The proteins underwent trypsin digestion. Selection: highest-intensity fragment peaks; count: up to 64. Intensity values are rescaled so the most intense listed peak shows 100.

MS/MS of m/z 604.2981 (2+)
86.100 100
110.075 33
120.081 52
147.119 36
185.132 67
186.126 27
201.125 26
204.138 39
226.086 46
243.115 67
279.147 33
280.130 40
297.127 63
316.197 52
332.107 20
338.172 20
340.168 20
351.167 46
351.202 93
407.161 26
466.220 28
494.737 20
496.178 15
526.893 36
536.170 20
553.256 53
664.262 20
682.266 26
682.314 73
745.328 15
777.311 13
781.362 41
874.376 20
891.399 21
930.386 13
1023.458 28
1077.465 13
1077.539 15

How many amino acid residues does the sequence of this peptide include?
Length: 11 residues.

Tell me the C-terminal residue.
It is lysine (K).

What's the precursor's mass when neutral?
Mass (neutral) 1206.582 Da, computed as (m/z − 1.00728) × 2.

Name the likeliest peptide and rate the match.
LANQVESDFGK, 99%

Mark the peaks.
351.202 y3, 682.314 y6, 553.256 y5, 120.081 Imm-F, 781.362 y7, 204.138 y2, 466.220 y4, 1023.458 y9, 891.399 y8-H2O, 332.107 internal-ESD, 1077.465 y10-NH3

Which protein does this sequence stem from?
SabA N-terminal extracellular adhesion domain-containing protein (BB413_06415, A0A2A6XFS6, Helicobacter pylori), residues 359 to 369 (shared; other genes: 1).

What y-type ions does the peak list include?
y2, y3, y4, y5, y6, y7 and y9.

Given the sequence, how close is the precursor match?
The mass error is -5.3 ppm, as the calculated m/z is 604.3013.